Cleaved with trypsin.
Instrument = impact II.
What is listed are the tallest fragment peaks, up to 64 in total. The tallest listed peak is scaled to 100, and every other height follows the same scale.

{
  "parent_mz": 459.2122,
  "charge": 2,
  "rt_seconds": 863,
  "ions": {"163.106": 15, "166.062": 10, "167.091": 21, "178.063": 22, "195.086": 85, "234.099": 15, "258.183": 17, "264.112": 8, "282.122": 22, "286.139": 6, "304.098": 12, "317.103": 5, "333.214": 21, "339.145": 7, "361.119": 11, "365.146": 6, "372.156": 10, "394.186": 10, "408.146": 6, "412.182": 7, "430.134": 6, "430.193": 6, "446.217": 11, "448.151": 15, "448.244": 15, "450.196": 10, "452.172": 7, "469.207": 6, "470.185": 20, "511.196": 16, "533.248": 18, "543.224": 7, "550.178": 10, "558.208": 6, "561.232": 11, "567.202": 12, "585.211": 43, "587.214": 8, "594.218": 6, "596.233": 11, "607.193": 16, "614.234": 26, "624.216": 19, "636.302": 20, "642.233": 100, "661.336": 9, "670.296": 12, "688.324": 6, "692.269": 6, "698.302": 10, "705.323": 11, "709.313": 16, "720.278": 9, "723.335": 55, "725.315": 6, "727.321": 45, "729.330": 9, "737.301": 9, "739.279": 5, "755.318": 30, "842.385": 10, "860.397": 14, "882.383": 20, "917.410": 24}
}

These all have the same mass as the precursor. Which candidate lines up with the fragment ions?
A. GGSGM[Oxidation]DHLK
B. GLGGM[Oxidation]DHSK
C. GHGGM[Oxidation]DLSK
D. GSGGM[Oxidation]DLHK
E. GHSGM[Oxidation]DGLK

Option: E; peptide: GHSGM[Oxidation]DGLK.

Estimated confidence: 98%
Peak labels: {"a2": 167.091, "b2": 195.086, "b3-H2O": 264.112, "b3": 282.122, "int DGL": 286.139, "b4": 339.145, "y6": 636.302, "y7-H2O": 705.323, "y7": 723.335, "y8-H2O": 842.385, "y8": 860.397}